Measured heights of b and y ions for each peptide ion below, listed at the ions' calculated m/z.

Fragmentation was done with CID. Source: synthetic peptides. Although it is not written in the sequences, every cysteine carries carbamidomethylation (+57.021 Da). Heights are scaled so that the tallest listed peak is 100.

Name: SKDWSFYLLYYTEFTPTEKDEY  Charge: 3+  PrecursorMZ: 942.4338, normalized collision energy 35
426.151,3% y3
441.198,7% y7^2
554.246,14% y4
570.790,10% b9^2
629.777,3% y10^2
652.322,7% b10^2
680.301,7% y11^2
683.288,7% y5
733.853,10% b11^2
751.341,14% b6
761.833,21% y12^2
784.336,14% y6
843.365,45% y13^2
848.898,7% b13^2
881.389,86% y7
899.907,21% y14^2
914.404,31% b7
922.432,41% b14^2
956.449,3% y15^2
972.956,48% b15^2
982.436,31% y8
1021.483,3% b16^2
1027.488,14% b8
1111.514,7% y17^2
1129.505,24% y9
1136.528,28% b18^2
1140.572,10% b9
1200.575,38% b19^2
1258.547,100% y10
1303.636,10% b10
1305.584,7% y20^2
1466.699,7% b11

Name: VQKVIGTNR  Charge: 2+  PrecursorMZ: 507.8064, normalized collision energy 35
175.119,4% y1
228.134,36% b2
289.162,2% y2
356.229,17% b3
390.210,6% y3
394.243,74% y7^2
420.751,2% b8^2
447.231,49% y4
455.298,55% b4
458.272,12% y8^2
560.315,100% y5
568.382,20% b5
625.403,2% b6
659.383,83% y6
787.478,64% y7
840.494,2% b8

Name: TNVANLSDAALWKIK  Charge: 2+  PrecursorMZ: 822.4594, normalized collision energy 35
260.197,7% y2
315.166,19% b3
386.203,4% b4
388.292,16% y3
415.268,1% y7^2
472.782,4% y8^2
500.246,10% b5
516.298,3% y9^2
574.371,28% y4
613.330,22% b6
629.861,6% y11^2
665.380,25% y12^2
687.455,31% y5
692.865,4% b13^2
700.362,6% b7
714.914,41% y13^2
749.407,21% b14^2
758.492,43% y6
771.936,10% y14^2
815.389,6% b8
829.529,37% y7
886.427,7% b9
944.556,28% y8
957.464,7% b10
1031.588,100% y9
1070.548,13% b11
1144.672,34% y10
1256.627,13% b12
1258.715,53% y11
1329.753,35% y12
1428.821,7% y13
1497.806,18% b14

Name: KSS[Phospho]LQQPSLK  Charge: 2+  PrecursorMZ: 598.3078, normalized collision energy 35
216.134,10% b2
260.197,3% y2
312.641,1% b5^2
347.229,4% y3
383.133,3% b3
444.282,100% y4
468.713,1% b8^2
490.744,3% y8^2
496.217,2% b4
525.255,4% b9^2
534.260,60% y9^2
572.340,19% y5
624.275,10% b5
700.399,21% y6
752.334,37% b6
813.483,42% y7
936.419,3% b8
980.481,16% y8
1049.503,13% b9
1067.513,19% y9

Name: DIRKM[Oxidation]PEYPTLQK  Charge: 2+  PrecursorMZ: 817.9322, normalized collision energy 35
275.171,2% y2
385.219,2% b3
388.255,3% y3
489.303,1% y4
513.314,3% b4
573.784,1% b9^2
586.356,16% y5
624.308,1% b10^2
660.350,7% b5
680.850,5% b11^2
703.877,5% y11^2
744.879,18% b12^2
749.419,13% y6
757.403,2% b6
760.419,100% y12^2
886.445,10% b7
975.515,12% y8
1049.508,18% b8
1122.550,2% y9
1247.609,2% b10
1250.645,2% y10
1360.693,8% b11
1488.752,2% b12